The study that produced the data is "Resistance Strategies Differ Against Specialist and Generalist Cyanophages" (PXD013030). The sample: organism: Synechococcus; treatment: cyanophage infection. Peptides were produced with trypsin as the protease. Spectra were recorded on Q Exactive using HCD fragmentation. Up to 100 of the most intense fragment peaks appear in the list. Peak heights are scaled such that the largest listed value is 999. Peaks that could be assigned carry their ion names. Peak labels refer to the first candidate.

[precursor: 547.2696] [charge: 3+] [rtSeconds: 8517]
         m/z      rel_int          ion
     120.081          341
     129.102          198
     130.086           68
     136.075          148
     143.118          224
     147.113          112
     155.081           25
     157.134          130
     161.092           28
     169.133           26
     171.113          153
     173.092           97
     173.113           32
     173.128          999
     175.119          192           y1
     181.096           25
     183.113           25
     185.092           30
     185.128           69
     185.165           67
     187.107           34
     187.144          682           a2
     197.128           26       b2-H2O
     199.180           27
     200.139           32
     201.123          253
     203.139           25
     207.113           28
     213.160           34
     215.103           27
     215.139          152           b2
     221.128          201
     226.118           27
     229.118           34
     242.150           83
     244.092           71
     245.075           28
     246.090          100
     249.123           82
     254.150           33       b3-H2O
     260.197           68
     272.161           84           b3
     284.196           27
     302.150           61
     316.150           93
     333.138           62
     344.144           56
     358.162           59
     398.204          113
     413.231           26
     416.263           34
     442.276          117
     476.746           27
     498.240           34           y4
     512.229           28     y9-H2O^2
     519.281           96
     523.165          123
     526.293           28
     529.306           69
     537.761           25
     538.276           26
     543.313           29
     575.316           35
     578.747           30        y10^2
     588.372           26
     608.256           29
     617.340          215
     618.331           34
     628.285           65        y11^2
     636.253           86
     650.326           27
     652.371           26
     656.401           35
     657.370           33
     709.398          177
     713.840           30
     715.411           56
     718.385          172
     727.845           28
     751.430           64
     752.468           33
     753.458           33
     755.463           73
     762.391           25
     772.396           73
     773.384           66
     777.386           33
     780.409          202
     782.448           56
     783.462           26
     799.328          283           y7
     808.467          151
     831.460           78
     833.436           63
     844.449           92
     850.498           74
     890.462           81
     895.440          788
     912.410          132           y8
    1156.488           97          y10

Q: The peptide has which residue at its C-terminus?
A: Arginine, symbol R.

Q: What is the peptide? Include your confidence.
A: TLGLVDELGDEDHAR (almost certain)
Likely interfering peptide: SIDKVIVIDQSPIGR [z=3] - 201.123 b2 | 316.150 b3 | 442.276 y4 | 529.306 y5 | 543.313 b5 | 656.401 b6 | 657.370 y6 | 755.463 b7 | 772.396 y7